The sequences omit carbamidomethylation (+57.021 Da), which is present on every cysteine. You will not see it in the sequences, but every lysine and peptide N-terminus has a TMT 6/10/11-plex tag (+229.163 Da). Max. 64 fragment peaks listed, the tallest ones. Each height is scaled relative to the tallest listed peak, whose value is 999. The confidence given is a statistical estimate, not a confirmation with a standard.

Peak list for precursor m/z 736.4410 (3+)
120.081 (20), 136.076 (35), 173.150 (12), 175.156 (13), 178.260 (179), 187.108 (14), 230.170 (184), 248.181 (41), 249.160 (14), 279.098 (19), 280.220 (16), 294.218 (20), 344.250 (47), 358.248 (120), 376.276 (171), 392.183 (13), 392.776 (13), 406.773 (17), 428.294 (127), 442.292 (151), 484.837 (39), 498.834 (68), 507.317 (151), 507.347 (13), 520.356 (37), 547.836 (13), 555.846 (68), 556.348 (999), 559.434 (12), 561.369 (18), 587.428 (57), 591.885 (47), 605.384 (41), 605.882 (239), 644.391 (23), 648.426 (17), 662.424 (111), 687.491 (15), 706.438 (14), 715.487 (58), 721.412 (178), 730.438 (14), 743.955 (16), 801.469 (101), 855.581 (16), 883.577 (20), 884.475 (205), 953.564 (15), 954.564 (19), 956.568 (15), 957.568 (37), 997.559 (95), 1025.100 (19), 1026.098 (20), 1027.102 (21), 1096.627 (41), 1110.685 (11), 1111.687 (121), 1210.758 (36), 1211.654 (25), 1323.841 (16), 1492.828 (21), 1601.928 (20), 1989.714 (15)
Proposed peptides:
  KQPALDVLYDVMK | firm, 99%
Modifications: only the fixed ones; Calculated monoisotopic mass: 2206.3004 Da; Backbone bonds with an ion: 12 of 12; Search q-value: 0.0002; From protein: Eukaryotic translation initiation factor 3 subunit A (EIF3A, A0A061IEX0); Organism: Cricetulus griseus; Measured neutral mass: 2206.301 Da
Peak assignments: 376.276 -> y1 +K; 507.317 -> y2 +M; 721.412 -> y4 +DV; 884.475 -> y5 +Y; 997.559 -> y6 +L; 1096.627 -> y7 +V; 1211.654 -> y8 +D; 1492.828 -> y11 +PAL; 587.428 -> b1 +K; 294.218 -> b1(2+); 715.487 -> b2 +Q; 358.248 -> b2(2+); 406.773 -> b3(2+) +P; 883.577 -> b4 +A; 442.292 -> b4(2+); 498.834 -> b5(2+) +L; 1111.687 -> b6 +D; 556.348 -> b6(2+); 1210.758 -> b7 +V; 605.882 -> b7(2+); 1323.841 -> b8 +L; 662.424 -> b8(2+); 743.955 -> b9(2+) +Y; 1601.928 -> b10 +D; 801.469 -> b10(2+); 547.836 -> b6-NH3(2+); 559.434 -> a1; 687.491 -> a2; 855.581 -> a4; 730.438 -> p-H2O(3+); 279.098 -> internal YD; 392.183 -> internal LYD; 136.076 -> immonium Y; 230.170 -> cleaved tag

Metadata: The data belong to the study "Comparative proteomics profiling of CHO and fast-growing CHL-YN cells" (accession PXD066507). The sample originates from Cricetulus griseus. Sample conditions: tmt channels: CHO-K1-IgG cells, CHL-YN-IgG cells, lung tissue (triplicates); fraction: 12. Protease used: trypsin. Fragmentation was carried out by HCD, with Orbitrap Fusion Lumos as the instrument.